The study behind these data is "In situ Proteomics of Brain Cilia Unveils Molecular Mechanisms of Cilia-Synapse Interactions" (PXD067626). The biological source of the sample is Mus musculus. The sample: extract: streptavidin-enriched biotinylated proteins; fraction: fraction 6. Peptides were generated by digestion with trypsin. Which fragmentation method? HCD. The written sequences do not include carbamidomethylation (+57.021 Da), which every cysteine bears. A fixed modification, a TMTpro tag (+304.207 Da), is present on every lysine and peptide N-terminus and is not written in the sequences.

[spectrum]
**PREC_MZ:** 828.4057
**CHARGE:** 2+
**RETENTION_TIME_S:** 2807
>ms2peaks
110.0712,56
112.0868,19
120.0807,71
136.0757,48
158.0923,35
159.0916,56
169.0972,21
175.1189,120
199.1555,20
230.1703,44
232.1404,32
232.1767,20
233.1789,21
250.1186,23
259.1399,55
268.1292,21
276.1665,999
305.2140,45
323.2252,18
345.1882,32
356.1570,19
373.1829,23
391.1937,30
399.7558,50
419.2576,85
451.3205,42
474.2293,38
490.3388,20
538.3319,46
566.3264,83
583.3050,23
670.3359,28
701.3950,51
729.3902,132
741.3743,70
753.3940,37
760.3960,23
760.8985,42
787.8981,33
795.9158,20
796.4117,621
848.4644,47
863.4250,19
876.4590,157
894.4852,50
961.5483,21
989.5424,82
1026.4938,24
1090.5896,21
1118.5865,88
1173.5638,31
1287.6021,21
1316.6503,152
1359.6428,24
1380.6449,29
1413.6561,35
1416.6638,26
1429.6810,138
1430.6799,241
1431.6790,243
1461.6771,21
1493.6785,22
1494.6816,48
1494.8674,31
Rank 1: NFYFLEM[Oxidation]N[Deamidated]TR
Est. probability: 99%
Calculated mass: 1654.7986 Da
Error: -1.0 ppm
Backbone bonds with an ion: 9 of 9
Source protein: Propionyl-CoA carboxylase alpha chain, mitochondrial (Pcca, Q91ZA3)
Position in protein: 340-349
Species: Mus musculus
Order taken from the database: none
Fragment assignments:
m/z 112.0868: Imm-R-NH3
m/z 120.0807: Imm-F
m/z 136.0757: Imm-Y
m/z 158.0923: y1-NH3
m/z 175.1189: y1
m/z 259.1399: y2-NH3
m/z 276.1665: y2
m/z 305.2140: tag ion
m/z 373.1829: y3-H2O
m/z 391.1937: y3
m/z 419.2576: b1
m/z 474.2293: y4-CH4SO
m/z 538.3319: a2
m/z 566.3264: b2
m/z 701.3950: a3
m/z 729.3902: b3
m/z 796.4117: precursor-CH4SO^2
m/z 848.4644: a4
m/z 863.4250: y7-CH4SO
m/z 876.4590: b4
m/z 961.5483: a5
m/z 989.5424: b5
m/z 1026.4938: y8-CH4SO
m/z 1090.5896: a6
m/z 1118.5865: b6
m/z 1173.5638: y9-CH4SO
m/z 1316.6503: b8-CH4SO
m/z 1380.6449: b8